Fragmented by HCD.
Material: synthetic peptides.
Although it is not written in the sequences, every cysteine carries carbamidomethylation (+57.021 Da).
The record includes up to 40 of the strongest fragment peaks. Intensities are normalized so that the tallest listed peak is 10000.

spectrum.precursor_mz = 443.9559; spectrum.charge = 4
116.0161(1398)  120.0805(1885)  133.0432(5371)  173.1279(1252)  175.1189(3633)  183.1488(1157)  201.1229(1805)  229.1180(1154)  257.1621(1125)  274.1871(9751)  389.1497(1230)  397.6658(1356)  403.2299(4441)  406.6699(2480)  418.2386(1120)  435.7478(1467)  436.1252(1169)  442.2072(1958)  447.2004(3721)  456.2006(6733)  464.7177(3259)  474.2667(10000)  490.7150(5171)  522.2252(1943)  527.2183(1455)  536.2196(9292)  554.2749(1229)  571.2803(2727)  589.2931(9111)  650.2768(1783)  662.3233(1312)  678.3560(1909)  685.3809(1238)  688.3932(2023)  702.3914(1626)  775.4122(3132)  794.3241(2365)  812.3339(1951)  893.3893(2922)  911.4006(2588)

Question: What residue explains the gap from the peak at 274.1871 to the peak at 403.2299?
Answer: Here the gap is 129.0428, a match for glutamate (E) with its residue mass of 129.0426.

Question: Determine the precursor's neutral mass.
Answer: First m/z − 1.00728, then × 4: 1771.794 Da.

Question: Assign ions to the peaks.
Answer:
m/z 175.1189: y1 +R
m/z 274.1871: y2 +V
m/z 403.2299: y3 +E
m/z 474.2667: y4 +A
m/z 589.2931: y5 +D
m/z 812.3339: b7
m/z 406.6699: b7(2+)
m/z 911.4006: b8 +V
m/z 456.2006: b8(2+)
m/z 536.2196: b9(2+) +C
m/z 650.2768: b11(2+) +LD
m/z 257.1621: y2-17
m/z 571.2803: y5-18
m/z 794.3241: b7-18
m/z 397.6658: b7-18(2+)
m/z 893.3893: b8-18
m/z 447.2004: b8-18(2+)
m/z 527.2183: b9-18(2+)
m/z 201.1229: internal LD-28
m/z 229.1180: internal LD
m/z 389.1497: internal CLD
m/z 120.0805: F immonium
m/z 133.0432: C(cam) immonium

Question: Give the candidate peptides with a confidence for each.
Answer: SSHHFESVCLDAEVR
Reliability: almost certain, 99%
Could also be: nothing close

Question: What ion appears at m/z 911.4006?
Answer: The peak at m/z 911.4006 is the ion b8, which here means the first 8 residues (SSHHFESV), charge 1+.

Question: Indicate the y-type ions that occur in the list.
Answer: y1, y2, y3, y4 and y5.

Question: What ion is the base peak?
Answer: m/z 474.2667 is due to y4, that is, the last 4 residues (AEVR), charge 1+.

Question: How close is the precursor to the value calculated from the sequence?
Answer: The mass error is -0.2 ppm, as the calculated m/z is 443.9560.